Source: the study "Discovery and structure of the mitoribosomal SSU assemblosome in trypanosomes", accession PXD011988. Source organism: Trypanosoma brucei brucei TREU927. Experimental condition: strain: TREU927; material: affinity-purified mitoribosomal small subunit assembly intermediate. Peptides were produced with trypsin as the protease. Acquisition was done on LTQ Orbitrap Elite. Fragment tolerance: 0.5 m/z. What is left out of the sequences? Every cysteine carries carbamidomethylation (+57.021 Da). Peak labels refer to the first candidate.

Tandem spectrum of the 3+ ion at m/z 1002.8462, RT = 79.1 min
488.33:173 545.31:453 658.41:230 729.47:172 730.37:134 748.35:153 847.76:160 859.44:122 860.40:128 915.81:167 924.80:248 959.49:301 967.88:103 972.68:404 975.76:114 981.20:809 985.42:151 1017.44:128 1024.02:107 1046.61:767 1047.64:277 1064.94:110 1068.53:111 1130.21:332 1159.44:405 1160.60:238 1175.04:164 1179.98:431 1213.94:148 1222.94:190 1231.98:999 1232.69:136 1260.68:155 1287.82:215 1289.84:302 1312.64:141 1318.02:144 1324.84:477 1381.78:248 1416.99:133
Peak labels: 488.33: y4; 545.31: y5; 658.41: y6; 729.47: y7; 859.44: y16++; 860.40: b16++; 924.80: b17++; 959.49: y9; 981.20: b18++; 1046.61: y10; 1130.21: y21++; 1159.44: y11; 1175.04: b22++; 1179.98: y22++; 1231.98: b23++; 1287.82: y12; 1289.84: b12; 1318.02: y24++; 1324.84: b25++; 1416.99: b27++
Best hit: TSALYIVGNKLEGNMQQLSDDAIGELAR (confidence 0.99)
Molecular formula: C128H212N36O45S; Calculated monoisotopic mass: 3005.5128 Da; Mass error: +1.3 ppm; Cleavages seen: 14 of 27; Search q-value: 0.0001; Protein's organism: Trypanosoma brucei; Neutral mass: 3005.517 Da; Order taken from the database: T1-L4, Y5-I6, G8-E12, G13-Q16, L26-A27